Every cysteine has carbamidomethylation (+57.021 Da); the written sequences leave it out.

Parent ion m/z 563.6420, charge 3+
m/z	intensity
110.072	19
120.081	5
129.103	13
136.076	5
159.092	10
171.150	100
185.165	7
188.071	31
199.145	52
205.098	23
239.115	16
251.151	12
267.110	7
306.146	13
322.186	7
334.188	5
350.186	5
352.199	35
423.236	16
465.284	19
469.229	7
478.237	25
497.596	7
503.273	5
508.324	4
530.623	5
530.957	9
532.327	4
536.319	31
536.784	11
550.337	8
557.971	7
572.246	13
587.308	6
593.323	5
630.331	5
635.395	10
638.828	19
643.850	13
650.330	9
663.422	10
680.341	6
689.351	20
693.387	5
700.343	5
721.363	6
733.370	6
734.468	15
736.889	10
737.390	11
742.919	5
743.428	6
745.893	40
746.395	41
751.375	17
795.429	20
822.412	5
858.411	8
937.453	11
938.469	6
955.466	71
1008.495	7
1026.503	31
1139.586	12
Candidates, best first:
- VVITHLAPGTKHETW (near certain, 99%)
Molecular formula: C78H121N21O21 | Backbone bonds with an ion: 12 of 14 | From protein: Calcium-regulated heat-stable protein 1 (CARHSP1, Q9Y2V2) | Protein's organism: Homo sapiens | Precursor neutral mass: 1687.904 Da | Peptide ends: one end was not made by the enzyme | Residues the ladder does not order: G9-T10, H12-E13
Ion assignments:
110.072	19	immonium H
120.081	5	unknown
129.103	13	unknown
136.076	5	unknown
159.092	10	immonium W
171.150	100	a2
185.165	7	unknown
188.071	31	unknown
199.145	52	b2
205.098	23	y1
239.115	16	internal TH
251.151	12	internal HL
267.110	7	internal HE
306.146	13	y2
322.186	7	internal HLA
334.188	5	internal ITH-H2O
350.186	5	unknown
352.199	35	internal ITH
423.236	16	internal THLA
465.284	19	internal ITHL
469.229	7	y8-H2O^2+
478.237	25	y8^2+
497.596	7	y13^3+
503.273	5	unknown
508.324	4	unknown
530.623	5	y14^3+
530.957	9	y14^3+ M+1
532.327	4	b5-H2O
536.319	31	unknown
536.784	11	unknown
550.337	8	b5
557.971	7	precursor-NH3^3+
572.246	13	y4
587.308	6	unknown
593.323	5	unknown
630.331	5	unknown
635.395	10	unknown
638.828	19	y11^2+
643.850	13	unknown
650.330	9	internal PGTKHE
663.422	10	b6
680.341	6	y12-H2O^2+
689.351	20	y12^2+
693.387	5	unknown
700.343	5	y5
721.363	6	unknown
733.370	6	unknown
734.468	15	unknown
736.889	10	y13-H2O^2+
737.390	11	y13-H2O^2+ M+1
742.919	5	b14^2+
743.428	6	unknown
745.893	40	y13^2+
746.395	41	y13^2+ M+1
751.375	17	unknown
795.429	20	y14^2+
822.412	5	unknown
858.411	8	y7
937.453	11	y8-H2O
938.469	6	unknown
955.466	71	y8
1008.495	7	y9-H2O
1026.503	31	y9
1139.586	12	y10

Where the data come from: The biological material was derived from Homo sapiens. Experimental condition: material: sperm; extract: acid-extracted protamines, gel bands of protamine 1 and 2. The digestion used chymotrypsin. Recorded on Orbitrap Fusion Lumos.